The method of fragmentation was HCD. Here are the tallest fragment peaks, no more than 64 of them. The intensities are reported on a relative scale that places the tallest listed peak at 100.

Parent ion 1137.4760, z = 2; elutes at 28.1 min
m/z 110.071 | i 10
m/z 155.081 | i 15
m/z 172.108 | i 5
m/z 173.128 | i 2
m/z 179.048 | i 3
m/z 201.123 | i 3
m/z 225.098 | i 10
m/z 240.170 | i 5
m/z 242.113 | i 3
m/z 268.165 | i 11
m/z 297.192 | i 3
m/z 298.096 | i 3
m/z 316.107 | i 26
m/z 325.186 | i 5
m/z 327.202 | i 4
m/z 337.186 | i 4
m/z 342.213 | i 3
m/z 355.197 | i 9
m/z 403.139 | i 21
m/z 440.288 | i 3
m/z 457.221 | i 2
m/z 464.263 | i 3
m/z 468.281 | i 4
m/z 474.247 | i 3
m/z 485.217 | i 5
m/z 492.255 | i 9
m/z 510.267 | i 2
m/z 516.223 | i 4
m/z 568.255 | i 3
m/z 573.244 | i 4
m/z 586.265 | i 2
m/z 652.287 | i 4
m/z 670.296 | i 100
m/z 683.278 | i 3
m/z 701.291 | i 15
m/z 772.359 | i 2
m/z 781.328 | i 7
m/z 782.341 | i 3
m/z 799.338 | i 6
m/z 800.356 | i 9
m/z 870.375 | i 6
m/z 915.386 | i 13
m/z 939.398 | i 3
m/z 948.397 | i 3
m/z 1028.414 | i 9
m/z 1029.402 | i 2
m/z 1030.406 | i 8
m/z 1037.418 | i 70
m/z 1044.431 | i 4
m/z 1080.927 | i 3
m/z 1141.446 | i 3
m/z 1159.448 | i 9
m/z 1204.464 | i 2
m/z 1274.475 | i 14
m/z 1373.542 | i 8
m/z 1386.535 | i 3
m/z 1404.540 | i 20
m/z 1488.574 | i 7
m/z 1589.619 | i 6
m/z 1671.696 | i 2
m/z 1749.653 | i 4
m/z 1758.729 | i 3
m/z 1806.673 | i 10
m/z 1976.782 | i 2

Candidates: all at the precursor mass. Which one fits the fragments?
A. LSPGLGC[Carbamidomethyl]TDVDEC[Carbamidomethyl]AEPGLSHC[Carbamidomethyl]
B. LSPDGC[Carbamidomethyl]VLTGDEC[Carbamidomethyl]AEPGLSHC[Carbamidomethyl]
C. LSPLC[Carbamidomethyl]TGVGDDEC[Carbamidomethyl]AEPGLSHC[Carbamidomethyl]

Candidate A. Matched ions (b and y): 23 for A, 16 for B and 16 for C.

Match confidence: high, 99%
What each peak is: 179.05 (y1) | 316.11 (y2) | 403.14 (y3) | 516.22 (y4) | 573.24 (y5) | 670.30 (y6) | 799.34 (y7) | 870.38 (y8) | 1030.41 (y9) | 1159.45 (y10) | 1274.48 (y11) | 1373.54 (y12) | 1488.57 (y13) | 1589.62 (y14) | 1749.65 (y15) | 1806.67 (y16) | 1976.78 (y18) | 1037.42 (y19++) | 1080.93 (y20++) | 201.12 (b2) | 355.20 (b4) | 468.28 (b5) | 1758.73 (b17) | 298.10 (y2-H2O) | 652.29 (y6-H2O) | 781.33 (y7-H2O) | 1141.45 (y10-H2O) | 1028.41 (y19-H2O++) | 337.19 (b4-H2O) | 173.13 (a2) | 327.20 (a4) | 440.29 (a5) | 155.08 (internal-PG) | 225.10 (internal-SH) | 242.11 (internal-SPG) | 268.17 (internal-PGL) | 325.19 (internal-PGLG) | 485.22 (internal-PGLGC[Carbamidomethyl]) | 492.26 (internal-PGLSH) | 586.27 (internal-PGLGC[Carbamidomethyl]T) | 110.07 (imm(H))